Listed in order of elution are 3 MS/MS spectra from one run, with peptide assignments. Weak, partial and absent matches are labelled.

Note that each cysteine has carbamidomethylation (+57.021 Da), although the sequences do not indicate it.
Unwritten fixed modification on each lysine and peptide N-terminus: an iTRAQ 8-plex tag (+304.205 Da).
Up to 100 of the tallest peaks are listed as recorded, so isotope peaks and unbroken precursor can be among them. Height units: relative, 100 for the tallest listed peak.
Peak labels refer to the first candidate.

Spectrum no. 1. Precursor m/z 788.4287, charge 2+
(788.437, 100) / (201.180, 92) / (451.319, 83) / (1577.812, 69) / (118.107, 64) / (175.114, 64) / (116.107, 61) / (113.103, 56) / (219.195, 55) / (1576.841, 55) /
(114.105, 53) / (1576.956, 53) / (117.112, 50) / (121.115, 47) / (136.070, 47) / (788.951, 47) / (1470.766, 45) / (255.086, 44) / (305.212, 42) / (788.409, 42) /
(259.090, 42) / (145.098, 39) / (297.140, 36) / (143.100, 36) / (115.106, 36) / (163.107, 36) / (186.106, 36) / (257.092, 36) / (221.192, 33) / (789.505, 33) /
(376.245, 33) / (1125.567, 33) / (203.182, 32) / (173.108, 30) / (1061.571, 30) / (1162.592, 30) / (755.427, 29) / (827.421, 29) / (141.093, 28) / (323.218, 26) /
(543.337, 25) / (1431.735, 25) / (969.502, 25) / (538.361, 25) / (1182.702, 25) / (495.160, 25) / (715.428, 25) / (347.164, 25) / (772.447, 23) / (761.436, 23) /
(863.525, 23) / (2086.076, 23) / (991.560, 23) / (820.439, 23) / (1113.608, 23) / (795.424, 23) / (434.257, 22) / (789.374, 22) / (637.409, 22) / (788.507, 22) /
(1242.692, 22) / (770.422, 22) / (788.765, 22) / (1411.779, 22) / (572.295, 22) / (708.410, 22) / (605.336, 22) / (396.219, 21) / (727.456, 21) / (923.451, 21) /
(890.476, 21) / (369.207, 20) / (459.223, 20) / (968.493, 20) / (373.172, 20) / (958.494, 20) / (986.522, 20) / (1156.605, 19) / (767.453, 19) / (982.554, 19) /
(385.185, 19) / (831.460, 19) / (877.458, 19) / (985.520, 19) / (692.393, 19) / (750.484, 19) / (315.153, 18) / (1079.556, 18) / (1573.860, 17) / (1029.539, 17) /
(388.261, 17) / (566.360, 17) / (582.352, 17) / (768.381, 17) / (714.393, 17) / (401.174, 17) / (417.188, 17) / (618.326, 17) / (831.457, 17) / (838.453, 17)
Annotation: no ion series assigned
Call: not identified

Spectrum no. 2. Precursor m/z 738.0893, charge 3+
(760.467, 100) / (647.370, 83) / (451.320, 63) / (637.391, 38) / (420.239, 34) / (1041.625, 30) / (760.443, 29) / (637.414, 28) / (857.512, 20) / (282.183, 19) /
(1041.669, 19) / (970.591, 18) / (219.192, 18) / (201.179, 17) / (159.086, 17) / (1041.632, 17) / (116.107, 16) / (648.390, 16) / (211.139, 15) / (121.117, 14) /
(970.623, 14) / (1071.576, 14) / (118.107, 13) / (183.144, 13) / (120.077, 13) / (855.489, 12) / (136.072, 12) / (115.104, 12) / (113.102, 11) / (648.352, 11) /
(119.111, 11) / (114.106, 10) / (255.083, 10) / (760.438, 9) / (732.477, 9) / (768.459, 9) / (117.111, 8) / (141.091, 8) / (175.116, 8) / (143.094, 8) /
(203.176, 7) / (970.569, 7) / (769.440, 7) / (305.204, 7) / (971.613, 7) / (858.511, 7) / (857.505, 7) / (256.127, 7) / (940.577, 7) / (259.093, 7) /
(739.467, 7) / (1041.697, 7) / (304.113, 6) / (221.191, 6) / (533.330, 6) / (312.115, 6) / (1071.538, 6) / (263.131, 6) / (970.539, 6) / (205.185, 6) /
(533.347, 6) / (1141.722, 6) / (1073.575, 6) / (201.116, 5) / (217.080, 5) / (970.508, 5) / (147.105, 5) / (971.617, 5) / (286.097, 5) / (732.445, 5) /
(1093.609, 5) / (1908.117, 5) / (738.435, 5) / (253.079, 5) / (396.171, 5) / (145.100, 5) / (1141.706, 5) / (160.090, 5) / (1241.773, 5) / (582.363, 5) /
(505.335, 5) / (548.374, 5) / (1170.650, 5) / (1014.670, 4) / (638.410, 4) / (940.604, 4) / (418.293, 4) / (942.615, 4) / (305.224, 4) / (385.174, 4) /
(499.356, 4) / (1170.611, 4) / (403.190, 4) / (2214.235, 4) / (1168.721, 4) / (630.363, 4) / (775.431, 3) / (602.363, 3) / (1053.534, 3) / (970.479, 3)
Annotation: no ion series assigned
Call: none found
Seems to contain ions of: DLNLPLAVTDSMWK (3+), giving y1 at 451.320 | b3 at 647.370 | b5 at 857.505 | b6 at 970.591 | b7 at 1041.625 | y6 at 1071.538 | y7 at 1170.611

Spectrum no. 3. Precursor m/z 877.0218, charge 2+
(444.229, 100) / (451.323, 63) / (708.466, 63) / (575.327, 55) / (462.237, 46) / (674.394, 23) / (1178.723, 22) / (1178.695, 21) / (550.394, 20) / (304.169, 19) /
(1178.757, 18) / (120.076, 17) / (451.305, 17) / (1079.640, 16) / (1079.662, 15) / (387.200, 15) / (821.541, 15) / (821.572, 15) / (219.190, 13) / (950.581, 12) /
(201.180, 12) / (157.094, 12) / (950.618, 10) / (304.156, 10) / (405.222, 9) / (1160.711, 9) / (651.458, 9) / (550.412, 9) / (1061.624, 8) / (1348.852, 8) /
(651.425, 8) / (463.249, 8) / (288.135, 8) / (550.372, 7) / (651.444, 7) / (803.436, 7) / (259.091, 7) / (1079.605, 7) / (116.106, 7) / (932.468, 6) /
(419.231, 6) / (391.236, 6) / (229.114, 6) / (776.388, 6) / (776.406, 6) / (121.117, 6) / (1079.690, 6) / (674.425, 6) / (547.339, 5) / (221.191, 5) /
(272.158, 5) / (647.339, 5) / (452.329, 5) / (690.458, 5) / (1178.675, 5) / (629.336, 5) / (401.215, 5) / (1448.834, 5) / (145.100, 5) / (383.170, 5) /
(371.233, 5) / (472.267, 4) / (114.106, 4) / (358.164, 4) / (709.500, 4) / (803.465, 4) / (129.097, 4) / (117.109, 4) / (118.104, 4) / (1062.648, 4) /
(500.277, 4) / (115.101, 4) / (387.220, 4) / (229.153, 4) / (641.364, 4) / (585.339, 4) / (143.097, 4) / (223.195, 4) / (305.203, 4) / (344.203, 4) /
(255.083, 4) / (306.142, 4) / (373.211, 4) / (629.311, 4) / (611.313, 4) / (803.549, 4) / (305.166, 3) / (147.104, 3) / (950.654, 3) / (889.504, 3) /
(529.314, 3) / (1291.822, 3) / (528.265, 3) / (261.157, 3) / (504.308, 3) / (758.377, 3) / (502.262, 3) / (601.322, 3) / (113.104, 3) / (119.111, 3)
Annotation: no ion series assigned
Call: unidentified

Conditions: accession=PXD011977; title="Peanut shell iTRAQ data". The sample derives from Arachis hypogaea. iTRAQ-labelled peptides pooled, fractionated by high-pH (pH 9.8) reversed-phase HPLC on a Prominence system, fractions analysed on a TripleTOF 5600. Sample details: run type: fraction series; material: shell; extract: high-pH reversed-phase peptide fraction; itraq channels: mixed treatment conditions. Protease used: trypsin. Measured on TripleTOF 5600.